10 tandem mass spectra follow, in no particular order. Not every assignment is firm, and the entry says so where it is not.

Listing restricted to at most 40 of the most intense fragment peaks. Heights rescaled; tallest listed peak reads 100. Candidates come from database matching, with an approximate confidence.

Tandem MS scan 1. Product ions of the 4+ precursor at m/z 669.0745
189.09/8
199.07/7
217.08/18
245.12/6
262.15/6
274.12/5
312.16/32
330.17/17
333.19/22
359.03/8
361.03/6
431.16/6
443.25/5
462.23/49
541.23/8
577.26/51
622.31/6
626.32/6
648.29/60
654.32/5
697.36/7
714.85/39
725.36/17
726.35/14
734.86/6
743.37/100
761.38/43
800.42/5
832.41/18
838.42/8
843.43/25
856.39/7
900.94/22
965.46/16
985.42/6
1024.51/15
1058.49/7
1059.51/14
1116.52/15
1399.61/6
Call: DTILDWEDSLPDRD[+57.0215]LALADEASR (very low, 35%); else DTILDWEDSLPD[+57.0215]RDLALADEASR (very low, 35%)
The site of the modification is ambiguous.
Fragment matches under the best match: 189.09 a2; 199.07 b2-H2O; 217.08 b2; 245.12 y2-NH3; 262.15 y2; 312.16 b3-H2O; 330.17 b3; 333.19 y3; 431.16 int. DWE; 443.25 b4; 462.23 y4; 541.23 int. PDRD[+57.0215]; 577.26 y5; 648.29 y6; 654.32 int. PDRD[+57.0215]L; 725.36 int. PDRD[+57.0215]LA; 726.35 b6-H2O; 743.37 y13^2; 761.38 y7; 832.41 y8; 843.43 y15^2; 900.94 y16^2; 965.46 y17^2

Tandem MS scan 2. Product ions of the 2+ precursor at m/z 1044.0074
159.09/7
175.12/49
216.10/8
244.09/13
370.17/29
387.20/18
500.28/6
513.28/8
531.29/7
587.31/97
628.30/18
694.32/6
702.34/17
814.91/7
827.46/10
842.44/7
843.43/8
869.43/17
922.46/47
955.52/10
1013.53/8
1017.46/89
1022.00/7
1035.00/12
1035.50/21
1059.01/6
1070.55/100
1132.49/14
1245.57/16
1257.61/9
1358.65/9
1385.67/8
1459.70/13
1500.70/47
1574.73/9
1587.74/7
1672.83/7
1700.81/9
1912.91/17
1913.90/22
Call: [+57.0215]-GELRDTILDWEDSLPDR (moderate, 65%); else GE[+57.0215]LRDTILDWEDSLPDR (very low, 10%)
The site of the modification is ambiguous.
Fragment matches under the best match: 159.09 imm(W); 175.12 y1; 216.10 a2; 244.09 b2; 370.17 y3-NH3; 387.20 y3; 500.28 y4; 513.28 b4; 587.31 y5; 628.30 b5; 702.34 y6; 842.44 b7; 922.46 y15^2; 955.52 b8; 1017.46 y8; 1035.00 precursor-H2O^2; 1035.50 precursor-NH3^2; 1070.55 b9; 1132.49 y9; 1245.57 y10; 1358.65 y11; 1385.67 b11; 1459.70 y12; 1500.70 b12; 1574.73 y13; 1587.74 b13; 1672.83 a14; 1700.81 b14

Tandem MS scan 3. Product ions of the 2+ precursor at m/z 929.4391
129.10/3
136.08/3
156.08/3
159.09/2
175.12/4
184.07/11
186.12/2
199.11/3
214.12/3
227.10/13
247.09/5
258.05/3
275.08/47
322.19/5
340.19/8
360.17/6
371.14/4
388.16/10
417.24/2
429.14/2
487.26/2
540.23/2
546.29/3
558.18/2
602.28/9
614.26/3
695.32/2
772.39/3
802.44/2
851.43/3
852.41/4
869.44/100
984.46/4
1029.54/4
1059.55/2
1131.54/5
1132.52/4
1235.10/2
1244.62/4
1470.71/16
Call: [+57.0215]-C[+57.0215]GLPEIFDPPEELER (moderate, 70%)
Fragment matches: 175.12 y1; 199.11 int. PE-CO; 227.10 int. PE; 247.09 a2; 275.08 b2; 340.19 int. LPE; 360.17 a3; 388.16 b3; 417.24 y3; 487.26 int. PEIF; 546.29 y4; 602.28 int. PEIFD; 614.26 b5; 695.32 int. PPEELE; 772.39 y6; 851.43 y7-H2O; 852.41 y7-NH3; 869.44 y7; 984.46 y8; 1131.54 y9; 1244.62 y10; 1470.71 y12

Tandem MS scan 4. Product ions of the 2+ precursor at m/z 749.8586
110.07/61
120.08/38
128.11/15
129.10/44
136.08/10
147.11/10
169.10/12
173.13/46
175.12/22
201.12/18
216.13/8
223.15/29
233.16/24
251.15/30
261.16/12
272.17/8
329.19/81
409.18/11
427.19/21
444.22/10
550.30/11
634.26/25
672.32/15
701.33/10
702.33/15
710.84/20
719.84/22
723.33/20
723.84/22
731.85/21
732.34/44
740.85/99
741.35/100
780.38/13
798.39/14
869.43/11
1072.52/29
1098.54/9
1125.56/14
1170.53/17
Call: HLGLEIPAWDGPR plus a calcium ion in place of two protons (+37.947 Da), site not determined (high, 90%)
Protein: NAD-dependent protein deacylase sirtuin-6 (SIRT6, Q8N6T7)
Fragment matches: 110.07 imm(H); 169.10 int. PA; 175.12 y1; 223.15 a2; 251.15 b2; 272.17 y2; 329.19 y3; 427.19 y4-NH3; 444.22 y4; 672.32 y12-H2O^2; 701.33 b6; 740.85 precursor-H2O^2; 741.35 precursor-NH3^2; 780.38 b7-H2O; 798.39 b7; 869.43 b8; 1170.53 b10

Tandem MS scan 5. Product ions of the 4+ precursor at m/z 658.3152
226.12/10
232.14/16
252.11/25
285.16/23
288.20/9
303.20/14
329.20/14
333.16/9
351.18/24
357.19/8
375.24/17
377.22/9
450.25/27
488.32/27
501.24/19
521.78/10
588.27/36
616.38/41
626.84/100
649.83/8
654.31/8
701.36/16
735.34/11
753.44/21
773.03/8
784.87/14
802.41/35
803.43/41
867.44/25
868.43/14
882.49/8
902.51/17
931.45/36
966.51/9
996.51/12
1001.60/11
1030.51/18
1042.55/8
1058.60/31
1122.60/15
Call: no reliable match

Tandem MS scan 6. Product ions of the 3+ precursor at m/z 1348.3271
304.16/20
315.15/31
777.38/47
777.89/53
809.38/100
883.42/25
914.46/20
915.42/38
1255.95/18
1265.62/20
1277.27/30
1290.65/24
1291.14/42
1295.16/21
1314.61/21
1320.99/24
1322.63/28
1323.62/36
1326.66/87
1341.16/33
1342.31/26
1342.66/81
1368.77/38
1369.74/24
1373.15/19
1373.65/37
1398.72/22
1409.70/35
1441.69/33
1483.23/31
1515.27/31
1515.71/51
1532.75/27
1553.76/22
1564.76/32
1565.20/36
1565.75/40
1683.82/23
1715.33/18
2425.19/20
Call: LVWQSS[+27.9949]SVVFHTGAGISTASGIPDFRGPHGVWTM[+15.9949]EER (very low, 15%); else LVWQSSS[+27.9949]VVFHTGAGISTASGIPDFRGPHGVWTM[+15.9949]EER (very low, 15%)
The site of the modification is ambiguous.
Fragment matches under the best match: 304.16 y2; 777.38 y13-CH4SO^2; 777.89 y13-CH4SO^2 isotope; 809.38 y13^2; 883.42 y15-CH4SO^2; 915.42 y15^2; 1322.63 y25^2; 1341.16 y26-CH4SO^2; 1342.31 precursor-H2O^3; 1342.66 precursor-H2O^3 isotope; 1373.15 y26^2; 1373.65 y26^2 isotope; 1441.69 y27^2; 1532.75 y29-CH4SO^2; 1553.76 y13-CH4SO; 1564.76 y29^2

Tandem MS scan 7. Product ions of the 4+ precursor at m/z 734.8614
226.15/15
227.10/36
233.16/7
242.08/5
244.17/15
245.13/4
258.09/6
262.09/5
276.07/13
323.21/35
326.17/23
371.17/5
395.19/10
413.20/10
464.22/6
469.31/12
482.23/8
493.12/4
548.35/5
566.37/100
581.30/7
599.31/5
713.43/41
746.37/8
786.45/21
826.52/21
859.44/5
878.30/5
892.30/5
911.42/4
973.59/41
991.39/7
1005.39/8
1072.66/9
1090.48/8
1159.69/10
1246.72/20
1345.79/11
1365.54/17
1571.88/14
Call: DC[+57.0215]GC[+57.0215]KPC[+57.0215]IC[+71.0371]TVPEVSSVFIFPPKPK (moderate, 70%)
Fragment matches: 226.15 y2-H2O; 227.10 int. PE; 244.17 y2; 245.13 int. FP; 258.09 int. PC[+57.0215]; 276.07 b2; 323.21 int. PPK; 326.17 int. VPE; 371.17 int. PC[+57.0215]I; 413.20 int. PEVS; 469.31 y4; 493.12 b4; 566.37 y5; 599.31 int. PEVSSV; 713.43 y6; 786.45 y14^2; 826.52 y7; 878.30 b7; 973.59 y8; 991.39 b8; 1072.66 y9; 1159.69 y10; 1246.72 y11; 1345.79 y12; 1365.54 b11; 1571.88 y14

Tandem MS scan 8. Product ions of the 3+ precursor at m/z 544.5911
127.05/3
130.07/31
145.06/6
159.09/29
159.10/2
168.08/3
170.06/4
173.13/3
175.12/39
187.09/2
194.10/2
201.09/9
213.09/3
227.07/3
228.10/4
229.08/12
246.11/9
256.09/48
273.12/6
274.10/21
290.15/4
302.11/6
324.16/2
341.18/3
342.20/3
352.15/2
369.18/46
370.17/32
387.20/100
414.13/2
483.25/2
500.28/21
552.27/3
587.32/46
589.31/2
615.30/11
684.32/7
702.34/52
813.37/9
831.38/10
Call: [+57.0215]-DTILDWEDSLPDR (moderate, 70%)
Fragment matches: 145.06 a1; 159.09 imm(W); 175.12 y1; 194.10 y3^2; 213.09 int. PD; 246.11 a2; 256.09 b2-H2O; 273.12 y2-NH3; 274.10 b2; 290.15 y2; 302.11 int. DW; 342.20 int. ILD; 369.18 b3-H2O; 370.17 y3-NH3; 387.20 y3; 483.25 y4-NH3; 587.32 y5; 615.30 b5; 684.32 y6-H2O; 702.34 y6; 813.37 y7-H2O; 831.38 y7

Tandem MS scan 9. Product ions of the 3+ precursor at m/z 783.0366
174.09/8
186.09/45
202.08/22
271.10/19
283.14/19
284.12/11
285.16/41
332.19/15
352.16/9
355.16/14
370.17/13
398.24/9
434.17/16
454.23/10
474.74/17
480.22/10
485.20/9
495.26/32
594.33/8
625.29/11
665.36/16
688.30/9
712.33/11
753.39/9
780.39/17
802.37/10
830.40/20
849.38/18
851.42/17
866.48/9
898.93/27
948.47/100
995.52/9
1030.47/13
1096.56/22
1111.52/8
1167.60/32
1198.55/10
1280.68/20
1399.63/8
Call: NSSYVHGGLDSN[-17.0265]GKPADAVYGQK (moderate, 70%)
Fragment matches: 174.09 a2; 186.09 int. GQ; 202.08 b2; 271.10 b3-H2O; 283.14 int. N[-17.0265]GK; 284.12 int. PAD; 332.19 y3; 355.16 int. PADA; 370.17 int. SN[-17.0265]GK; 434.17 b4-H2O; 454.23 int. PADAV; 474.74 y9^2; 495.26 y4; 594.33 y5; 665.36 y6; 688.30 b6; 780.39 y7; 830.40 y17^2; 851.42 y8; 898.93 y18^2; 948.47 y9; 1399.63 b14

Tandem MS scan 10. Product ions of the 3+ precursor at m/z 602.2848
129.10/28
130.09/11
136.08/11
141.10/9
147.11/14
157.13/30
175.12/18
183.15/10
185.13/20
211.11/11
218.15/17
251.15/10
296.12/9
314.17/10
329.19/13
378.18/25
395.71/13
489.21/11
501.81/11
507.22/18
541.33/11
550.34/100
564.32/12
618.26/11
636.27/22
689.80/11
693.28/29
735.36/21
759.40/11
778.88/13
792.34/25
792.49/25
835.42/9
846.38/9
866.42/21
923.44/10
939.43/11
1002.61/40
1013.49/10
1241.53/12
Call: LAELHGNMFVE[+57.0215]EC[+57.0215]AK (low, 40%); else LAELHGNM[+57.0215]FVEEC[+57.0215]AK (very low, 5%)
The site of the modification is ambiguous.
Fragment matches under the best match: 129.10 y1-H2O; 130.09 y1-NH3; 147.11 y1; 157.13 a2; 185.13 b2; 218.15 y2; 251.15 int. LH; 314.17 b3; 378.18 y3; 489.21 y4-H2O; 507.22 y4; 564.32 b5; 689.80 y11^2; 693.28 y5; 792.34 y6; 846.38 y14^2; 866.42 b8; 939.43 y7; 1013.49 b9; 1241.53 y10

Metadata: Sample organism: Homo sapiens. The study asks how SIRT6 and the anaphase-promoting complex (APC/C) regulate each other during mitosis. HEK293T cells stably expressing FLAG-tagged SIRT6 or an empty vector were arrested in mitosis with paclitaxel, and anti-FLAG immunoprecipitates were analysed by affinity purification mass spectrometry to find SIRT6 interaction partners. Recorded for this sample: strain: HEK293T; material: cells; treatment: paclitaxel (mitotic arrest); time: mitosis; medium: DMEM with 10% fetal bovine serum; extract: anti-FLAG immunoprecipitation, in-gel digest. Peptides were produced with trypsin as the protease. Peptides were fragmented with HCD and the spectra were recorded on Q Exactive HF.